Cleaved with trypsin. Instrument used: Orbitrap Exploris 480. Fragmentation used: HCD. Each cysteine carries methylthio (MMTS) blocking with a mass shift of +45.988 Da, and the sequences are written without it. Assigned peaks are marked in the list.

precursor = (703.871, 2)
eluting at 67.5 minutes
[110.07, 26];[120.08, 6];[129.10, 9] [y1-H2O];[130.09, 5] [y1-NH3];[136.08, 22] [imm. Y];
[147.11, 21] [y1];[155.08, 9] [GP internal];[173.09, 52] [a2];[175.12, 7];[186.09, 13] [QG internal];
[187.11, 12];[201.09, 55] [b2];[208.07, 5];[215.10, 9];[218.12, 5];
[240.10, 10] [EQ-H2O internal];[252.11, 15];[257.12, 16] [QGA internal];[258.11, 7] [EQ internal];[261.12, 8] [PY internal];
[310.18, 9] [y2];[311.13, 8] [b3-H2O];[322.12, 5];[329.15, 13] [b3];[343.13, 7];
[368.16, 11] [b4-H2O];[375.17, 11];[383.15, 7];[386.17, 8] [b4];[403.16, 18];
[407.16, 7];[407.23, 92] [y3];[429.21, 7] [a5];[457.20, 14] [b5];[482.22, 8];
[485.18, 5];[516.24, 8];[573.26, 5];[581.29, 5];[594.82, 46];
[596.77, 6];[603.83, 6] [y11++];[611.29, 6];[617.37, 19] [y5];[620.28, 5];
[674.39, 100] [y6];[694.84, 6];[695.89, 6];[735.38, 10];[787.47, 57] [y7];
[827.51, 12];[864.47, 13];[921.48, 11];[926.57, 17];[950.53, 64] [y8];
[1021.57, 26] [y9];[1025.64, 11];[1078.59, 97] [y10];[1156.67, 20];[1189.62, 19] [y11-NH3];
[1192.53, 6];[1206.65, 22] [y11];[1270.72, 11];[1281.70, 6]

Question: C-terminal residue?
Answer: That is lysine (K).

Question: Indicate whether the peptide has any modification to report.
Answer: Nope.

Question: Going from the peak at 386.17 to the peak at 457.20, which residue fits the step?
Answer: A residue mass of 71.04, that of alanine (A), matches the observed gap of 71.03.

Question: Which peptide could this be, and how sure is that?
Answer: AEQGAYLGPLPYK (very high, 99%)
Likely also present: HNMVVISPILER [z=2] - 175.12: y1, 252.11: b2, 383.15: b3, 482.22: b4, 581.29: b5, 926.57: y8, 1156.67: y10, 1270.72: y11